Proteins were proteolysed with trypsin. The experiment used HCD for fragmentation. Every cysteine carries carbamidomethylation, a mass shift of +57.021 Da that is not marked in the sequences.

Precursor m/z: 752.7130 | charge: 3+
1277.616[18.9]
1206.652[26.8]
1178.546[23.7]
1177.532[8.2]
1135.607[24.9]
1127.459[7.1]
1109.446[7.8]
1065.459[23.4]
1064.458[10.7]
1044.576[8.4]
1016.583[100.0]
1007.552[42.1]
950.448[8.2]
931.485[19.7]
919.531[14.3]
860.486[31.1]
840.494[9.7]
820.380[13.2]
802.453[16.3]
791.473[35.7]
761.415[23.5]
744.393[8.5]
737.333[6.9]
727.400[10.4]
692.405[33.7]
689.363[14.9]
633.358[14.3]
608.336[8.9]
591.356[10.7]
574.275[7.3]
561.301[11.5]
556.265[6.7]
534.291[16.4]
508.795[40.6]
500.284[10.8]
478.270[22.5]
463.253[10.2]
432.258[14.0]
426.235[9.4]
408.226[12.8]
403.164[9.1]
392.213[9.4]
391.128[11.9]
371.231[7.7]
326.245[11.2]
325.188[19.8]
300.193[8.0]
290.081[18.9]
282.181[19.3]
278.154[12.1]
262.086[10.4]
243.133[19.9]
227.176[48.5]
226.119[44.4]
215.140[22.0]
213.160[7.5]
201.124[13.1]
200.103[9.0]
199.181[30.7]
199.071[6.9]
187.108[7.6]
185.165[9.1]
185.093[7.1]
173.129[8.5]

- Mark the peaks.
  y2 +MK 278.154, y4 +SL 478.270, y5 +I 591.356, y6 +T 692.405, y7 +V 791.473, y8 +Q 919.531, y9 +P 1016.583, y9++ 508.795, b2 +LE 243.133, b5 +TTE 574.275, b6 +Y 737.333, b9 +TCE 1127.459, y9-NH3++ 500.284, b5-H2O 556.265, b7-H2O 820.380, b9-H2O 1109.446, a2 215.140, internal-PQV 325.188, internal-TCE 391.128, internal-CEL 403.164, internal-PQVT 426.235

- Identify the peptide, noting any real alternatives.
  LETTEYTCELPQVTISLMK (prob. 99%)
Likely interfering peptide: VSIAQFVQVAASSAK (2+, m/z 753.42): b2 187.108, b3 300.193, b4 371.231, y4 392.213, y5 463.253, y6 534.291, y7 633.358, y8 761.415, y9 860.486, y10 1007.552, y11 1135.607, y12 1206.652